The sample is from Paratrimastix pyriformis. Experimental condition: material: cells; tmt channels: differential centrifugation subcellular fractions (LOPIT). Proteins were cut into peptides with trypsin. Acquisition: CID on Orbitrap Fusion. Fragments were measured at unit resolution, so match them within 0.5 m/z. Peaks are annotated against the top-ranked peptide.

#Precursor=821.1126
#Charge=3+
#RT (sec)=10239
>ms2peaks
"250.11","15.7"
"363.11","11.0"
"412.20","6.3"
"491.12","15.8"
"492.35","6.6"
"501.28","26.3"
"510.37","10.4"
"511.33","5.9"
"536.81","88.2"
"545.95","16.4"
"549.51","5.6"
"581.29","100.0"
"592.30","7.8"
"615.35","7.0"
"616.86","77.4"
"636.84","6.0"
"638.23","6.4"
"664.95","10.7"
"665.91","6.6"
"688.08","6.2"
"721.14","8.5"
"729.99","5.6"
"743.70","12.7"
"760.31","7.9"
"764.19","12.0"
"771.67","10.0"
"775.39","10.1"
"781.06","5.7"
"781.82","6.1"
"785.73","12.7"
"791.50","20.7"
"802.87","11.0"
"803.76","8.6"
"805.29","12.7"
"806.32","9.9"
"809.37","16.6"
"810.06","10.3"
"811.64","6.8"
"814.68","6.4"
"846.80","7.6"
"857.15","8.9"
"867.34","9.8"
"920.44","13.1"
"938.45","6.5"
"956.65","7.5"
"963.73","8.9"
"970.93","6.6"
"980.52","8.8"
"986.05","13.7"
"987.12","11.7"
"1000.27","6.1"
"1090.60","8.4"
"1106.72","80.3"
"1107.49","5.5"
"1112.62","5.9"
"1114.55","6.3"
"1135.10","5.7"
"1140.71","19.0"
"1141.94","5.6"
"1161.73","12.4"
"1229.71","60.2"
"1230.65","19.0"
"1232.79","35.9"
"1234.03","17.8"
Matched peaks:
ion	m/z
y2 +C[Carbamidomethyl]A	250.11
y3 +L	363.11
y4 +Q	491.12
y5 +T	592.30
y11	1229.71
b8	1090.60
b8++	545.95
b9 +A	1161.73
b9++	581.29
b10 +A	1232.79
b10++	616.86
b14++	814.68
b17++ +ELT	986.05
b19++ +QL	1106.72
y10-H2O	1114.55
b7++ or b3-NH3	510.37
b5 or b14-H2O++	805.29
y11 iso1	1230.65
ID: [TMT6plex]-VVVYDLTAAAPGQLELTQLC[Carbamidomethyl]A 90%
Modifications: a TMT 6/10/11-plex tag on the N-terminus and carbamidomethylation on C20
Calculated monoisotopic mass: 2460.3137 Da
Precursor mass error: +0.9 ppm
Cleavages seen: 8 of 20
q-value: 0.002
Measured neutral mass: 2460.316 Da
Stretches of unproven order: V1-A8, P11-L14, E15-L16, C20-A21